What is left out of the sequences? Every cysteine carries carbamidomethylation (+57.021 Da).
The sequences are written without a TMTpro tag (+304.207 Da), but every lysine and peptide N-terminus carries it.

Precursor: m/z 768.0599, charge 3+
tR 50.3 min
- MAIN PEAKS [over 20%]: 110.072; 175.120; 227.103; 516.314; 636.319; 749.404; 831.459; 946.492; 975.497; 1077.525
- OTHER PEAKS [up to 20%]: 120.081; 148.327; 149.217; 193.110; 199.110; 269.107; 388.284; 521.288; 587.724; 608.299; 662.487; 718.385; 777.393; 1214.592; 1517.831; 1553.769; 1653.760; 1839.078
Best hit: TDDIPELHMDLSDIVER [99%]
Modified residues: only the fixed ones | Theoretical neutral mass: 2301.1483 Da | Share of listed intensity explained: 89% | Cleavages seen: 11 of 16 | Protein match: Ubiquitin carboxyl-terminal hydrolase 32 (Usp32, F8VPZ3) | Position in protein: 305-321 | Protein's organism: Mus musculus | Stretches of unproven order: T1-D2, P5-E6, S12-D13, I14-E16
Fragment ions: immonium H (110.072) | y1+ (175.120) | y3-H2O++ (193.110) | int PE-CO (199.110) | int PE (227.103) | int HM (269.107) | y4+ (516.314) | b2+ (521.288) | b3+ (636.319) | y6+ (718.385) | b4+ (749.404) | y13++ (777.393) | y7+ (831.459) | y8+ (946.492) | b6+ (975.497) | y9+ (1077.525) | y10+ (1214.592) | y13+ (1553.769)

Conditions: Species: Mus musculus. Sample conditions: material: medial prefrontal cortex. The protein sample was treated with trypsin for digestion. Instrument used: Orbitrap Fusion Lumos.